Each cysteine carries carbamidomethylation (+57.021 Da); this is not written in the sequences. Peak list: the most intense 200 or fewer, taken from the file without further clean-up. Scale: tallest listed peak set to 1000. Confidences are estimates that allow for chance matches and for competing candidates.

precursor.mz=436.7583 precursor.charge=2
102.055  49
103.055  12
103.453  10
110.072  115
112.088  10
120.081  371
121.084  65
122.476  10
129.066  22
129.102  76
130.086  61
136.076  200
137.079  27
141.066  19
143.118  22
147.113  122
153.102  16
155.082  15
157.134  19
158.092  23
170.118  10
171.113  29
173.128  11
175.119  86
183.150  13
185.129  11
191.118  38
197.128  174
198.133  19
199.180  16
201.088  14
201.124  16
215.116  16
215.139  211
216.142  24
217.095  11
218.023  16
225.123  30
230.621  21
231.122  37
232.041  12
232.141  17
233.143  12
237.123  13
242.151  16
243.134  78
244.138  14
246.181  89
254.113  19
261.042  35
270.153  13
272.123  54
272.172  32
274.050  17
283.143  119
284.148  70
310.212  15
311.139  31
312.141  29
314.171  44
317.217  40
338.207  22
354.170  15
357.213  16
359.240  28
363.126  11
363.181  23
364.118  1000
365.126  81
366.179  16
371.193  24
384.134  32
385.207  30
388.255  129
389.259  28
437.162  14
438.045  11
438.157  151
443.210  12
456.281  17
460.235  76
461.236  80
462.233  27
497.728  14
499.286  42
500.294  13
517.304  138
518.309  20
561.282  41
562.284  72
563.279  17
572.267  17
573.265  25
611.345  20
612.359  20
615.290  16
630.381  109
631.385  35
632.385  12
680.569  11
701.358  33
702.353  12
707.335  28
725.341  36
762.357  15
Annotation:
  147.11 y1 +K
  246.18 y2 +V
  317.22 y3 +A
  388.26 y4 +A
  630.38 y6 +LE
  243.13 b2 +EL
  129.10 y1-18
  130.09 y1-17
  499.29 y5-18
  225.12 b2-18
  338.21 b3-18
  102.06 a1
  215.14 a2
  242.15 AAV internal
  254.11 EAA-18 internal
  272.12 EAA internal
  314.17 LEA internal
  371.19 EAAV internal
  385.21 LEAA internal
  216.14 a2 iso1
  244.14 b2 iso1
  389.26 y4 iso1
  500.29 y5-18 iso1
  631.39 y6 iso1
  632.39 y6 iso2
Best match: ELLEAAVK [99%]
Modifications: none
Elemental formula: C39H69N9O13
Calculated monoisotopic mass: 871.5015 Da
Precursor mass error: +0.6 ppm
Matched intensity: 25%
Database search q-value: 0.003
Protein: Flagellar radial spoke protein 2 (RSP2, Q6UBQ3)
Protein's organism: Chlamydomonas reinhardtii
Measured neutral mass: 871.502 Da
Order not shown by the fragments: E1-L2, L3-E4

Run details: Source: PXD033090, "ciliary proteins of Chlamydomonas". Origin (species): Chlamydomonas reinhardtii. Recorded for this sample: strain: 21gr (CC-1690, mt+); genotype: wild type; material: cilia. The protease used was trypsin. The spectra come from Q Exactive HF, and fragmentation was by HCD.